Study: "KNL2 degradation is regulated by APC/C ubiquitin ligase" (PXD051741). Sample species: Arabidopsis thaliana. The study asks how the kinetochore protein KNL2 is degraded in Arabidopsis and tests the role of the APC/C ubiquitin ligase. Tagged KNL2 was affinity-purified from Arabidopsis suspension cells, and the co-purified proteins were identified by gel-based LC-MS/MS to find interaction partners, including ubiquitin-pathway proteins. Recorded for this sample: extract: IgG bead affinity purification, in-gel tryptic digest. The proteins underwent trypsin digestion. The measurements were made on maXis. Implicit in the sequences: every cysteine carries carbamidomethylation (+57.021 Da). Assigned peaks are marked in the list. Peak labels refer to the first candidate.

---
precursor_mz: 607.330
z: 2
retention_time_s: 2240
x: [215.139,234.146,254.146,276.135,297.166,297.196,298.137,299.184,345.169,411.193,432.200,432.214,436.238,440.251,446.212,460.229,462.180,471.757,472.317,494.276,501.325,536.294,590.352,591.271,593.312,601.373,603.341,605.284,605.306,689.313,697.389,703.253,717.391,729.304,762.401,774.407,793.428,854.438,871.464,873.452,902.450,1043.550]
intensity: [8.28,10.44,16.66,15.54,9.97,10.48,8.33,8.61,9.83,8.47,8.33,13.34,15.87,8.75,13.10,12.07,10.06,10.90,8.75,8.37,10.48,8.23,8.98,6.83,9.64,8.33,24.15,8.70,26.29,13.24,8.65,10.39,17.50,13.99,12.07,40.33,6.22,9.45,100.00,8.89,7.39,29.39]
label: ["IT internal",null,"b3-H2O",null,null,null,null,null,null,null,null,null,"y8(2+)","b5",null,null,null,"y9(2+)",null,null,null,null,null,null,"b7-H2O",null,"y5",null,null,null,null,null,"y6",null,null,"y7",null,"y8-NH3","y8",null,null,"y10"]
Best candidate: GITAPGNIDSLR
Reliability: almost certain
Mods: none; Bond coverage: 6 of 11; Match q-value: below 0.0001; Precursor neutral mass: 1212.645 Da; Stretches of unproven order: G1-I2, I8-R12